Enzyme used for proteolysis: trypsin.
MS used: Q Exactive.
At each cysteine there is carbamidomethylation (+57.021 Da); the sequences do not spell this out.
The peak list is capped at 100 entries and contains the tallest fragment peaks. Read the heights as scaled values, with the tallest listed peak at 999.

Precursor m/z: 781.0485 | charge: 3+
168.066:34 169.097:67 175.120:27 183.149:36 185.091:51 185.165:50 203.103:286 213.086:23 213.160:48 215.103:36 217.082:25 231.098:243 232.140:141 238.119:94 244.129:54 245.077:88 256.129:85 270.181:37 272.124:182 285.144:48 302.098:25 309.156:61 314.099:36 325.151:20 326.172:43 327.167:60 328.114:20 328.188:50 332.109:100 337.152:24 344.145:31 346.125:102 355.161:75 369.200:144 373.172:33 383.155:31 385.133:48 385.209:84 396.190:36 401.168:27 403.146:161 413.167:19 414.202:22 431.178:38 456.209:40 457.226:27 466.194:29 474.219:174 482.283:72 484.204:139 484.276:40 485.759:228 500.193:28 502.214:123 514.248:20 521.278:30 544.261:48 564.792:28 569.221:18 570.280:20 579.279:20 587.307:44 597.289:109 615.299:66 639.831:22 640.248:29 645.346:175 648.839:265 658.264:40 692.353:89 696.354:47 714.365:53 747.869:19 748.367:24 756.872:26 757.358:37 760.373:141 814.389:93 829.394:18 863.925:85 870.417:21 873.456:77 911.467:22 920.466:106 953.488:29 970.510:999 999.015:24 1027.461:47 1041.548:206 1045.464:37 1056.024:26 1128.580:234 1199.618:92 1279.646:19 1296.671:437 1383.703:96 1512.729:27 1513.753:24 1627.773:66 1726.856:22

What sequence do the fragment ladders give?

The precursor, m/z 781.0485 with charge state 3+, has neutral mass 2340.124 Da.

y ladder from the C-terminus, baseline water + proton = 19.018:
y1 175.120: +156.102 = R
y2 232.140: +57.020 = G
y3 369.200: +137.060 = H
y4 482.283: +113.083 = L/I
y5 645.346: +163.063 = Y
y6 760.373: +115.027 = D
y7 873.456: +113.083 = L/I
y8 970.510: +97.054 = P
y9 1041.548: +71.038 = A
y10 1128.580: +87.032 = S
y11 1199.618: +71.038 = A
y12 1296.671: +97.053 = P
y13 1383.703: +87.032 = S
y15 1627.773: +244.070 = a gap that could be D + E, or M(+15.99) + P
Remainder from the last y ion to MH+: 713.36 = a stretch that the mass alone does not identify

b ions in order from the N-terminus, measured from a proton (1.007):
b2 231.098: +230.091 = a gap that could be E + T, or M + V
b3 346.125: +115.027 = D
b4 403.146: +57.021 = G
b5 502.214: +99.068 = V
b6 615.299: +113.085 = L/I
b7 714.365: +99.066 = V
b8 829.394: +115.029 = D
b10 1045.464: +216.070 = a gap that could be D + T, or E + S

b 829.394 plus y 1383.703 differs from the neutral mass plus two protons by 129.04 = E

Putting the steps together: {230.091}DGVLVDESPASAPLDYLHGR. This is not a full sequence. L is written for L/I.

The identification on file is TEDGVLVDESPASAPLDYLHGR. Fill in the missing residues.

TE accounts for the 230.091 gap (calc. 230.090).
The whole peptide comes to 2340.123 Da, against 2340.124 measured.

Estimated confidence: 99%
Ion assignments: y8 970.510; y12 1296.671; a2 203.103; y12 2+ 648.839; b2 231.098; y10 1128.580; y8 2+ 485.759; y9 1041.548; int(DGV) 272.124; y5 645.346; a5 474.219; b4 403.146; y3 369.200; y2 232.140; y6 760.373; b5-H2O 484.204; b5 502.214; b6-H2O 597.289; y17 2+ 920.466; b3 346.125; int(DES) 332.109; y13 1383.703; int(SPA-H2O) 238.119; y15 2+ 814.389; y11 1199.618; y13 2+ 692.353; int(ED) 245.077; int(SPA) 256.129; y16 2+ 863.925; int(DGVL) 385.209; y7 873.456; y4 482.283; int(PA) 169.097; y15 1627.773; b6 615.299; int(PASA) 327.167; b7 714.365; int(SP) 185.091; int(LVD) 328.188; int(VL-CO) 185.165; b4-H2O 385.133; int(VL) 213.160; b10-H2O 1027.461; b7-H2O 696.354; a6 587.307; int(PLD) 326.172; int(VDES) 431.178; int(GVL) 270.181; b10 1045.464; int(VD) 215.103; int(DES-H2O) 314.099; int(VDE) 344.145; y9 2+ 521.278; y8-NH3 953.488; y10 2+ 564.792; y1 175.120; int(LVDE) 457.226; int(EDGV) 401.168; y14 2+ 756.872; y20 2+ 1056.024; int(ES) 217.082; int(EDG) 302.098; y14-NH3 2+ 748.367; b2-H2O 213.086; y12-H2O 2+ 639.831; y17-H2O 2+ 911.467; b3-H2O 328.114; y12-NH3 1279.646; y14-H2O 2+ 747.869; b8 829.394